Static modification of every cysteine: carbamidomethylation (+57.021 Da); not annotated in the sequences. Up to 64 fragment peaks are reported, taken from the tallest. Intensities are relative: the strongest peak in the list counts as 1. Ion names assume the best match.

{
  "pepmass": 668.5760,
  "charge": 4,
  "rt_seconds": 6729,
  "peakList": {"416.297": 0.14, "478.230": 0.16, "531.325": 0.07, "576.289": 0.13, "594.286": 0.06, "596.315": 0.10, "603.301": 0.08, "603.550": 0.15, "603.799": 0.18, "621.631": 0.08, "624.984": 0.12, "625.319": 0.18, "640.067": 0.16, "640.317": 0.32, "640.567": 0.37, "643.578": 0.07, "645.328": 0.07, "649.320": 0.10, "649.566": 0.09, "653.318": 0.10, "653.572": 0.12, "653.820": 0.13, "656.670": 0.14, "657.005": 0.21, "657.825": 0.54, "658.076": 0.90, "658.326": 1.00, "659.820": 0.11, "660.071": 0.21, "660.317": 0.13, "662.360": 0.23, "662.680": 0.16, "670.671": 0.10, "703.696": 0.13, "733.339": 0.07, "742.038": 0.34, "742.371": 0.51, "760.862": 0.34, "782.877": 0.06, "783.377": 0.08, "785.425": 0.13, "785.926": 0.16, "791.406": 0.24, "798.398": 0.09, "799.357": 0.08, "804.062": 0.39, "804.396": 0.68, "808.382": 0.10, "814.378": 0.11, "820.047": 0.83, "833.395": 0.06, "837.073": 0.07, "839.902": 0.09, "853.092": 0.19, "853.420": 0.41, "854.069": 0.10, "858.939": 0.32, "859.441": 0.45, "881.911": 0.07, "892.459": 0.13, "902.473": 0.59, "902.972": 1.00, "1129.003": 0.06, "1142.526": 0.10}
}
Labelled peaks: 416.297 y3 | 531.325 y4 | 662.360 y5 | 791.406 y6 | 892.459 y7 | 760.862 y13 2+ | 624.984 y16 3+ | 670.671 y17 3+ | 703.696 y18 3+ | 742.038 y19 3+ | 804.062 y20 3+ | 603.301 y20 4+ | 853.092 y21 3+ | 640.067 y21 4+ | 799.357 b6 | 478.230 b7 2+ | 576.289 b9 2+ | 653.318 b11 2+ | 733.339 b12 2+ | 782.877 b13 2+ | 839.902 b14 2+ | 881.911 b15-NH3 2+ | 603.550 y20 4+ 13C | 603.799 y20 4+ 13C2 | 625.319 y16 3+ 13C | 640.317 y21 4+ 13C | 640.567 y21 4+ 13C2 | 653.820 b11 2+ 13C | 742.371 y19 3+ 13C | 783.377 b13 2+ 13C | 804.396 y20 3+ 13C | 853.420 y21 3+ 13C
Candidate: [Carbamyl]-AFWDVHRPVPGCVNTTEMDIRK [0.60]

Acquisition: Origin (species): Mus musculus. Sample conditions: run type: fraction series; strain: C57BL/6; material: hippocampus; extract: synaptosome fraction; treatment: DSSO cross-linking; fraction: SCX fraction 18. Protein cleavage by trypsin. Instrument: LTQ Orbitrap Elite, CID.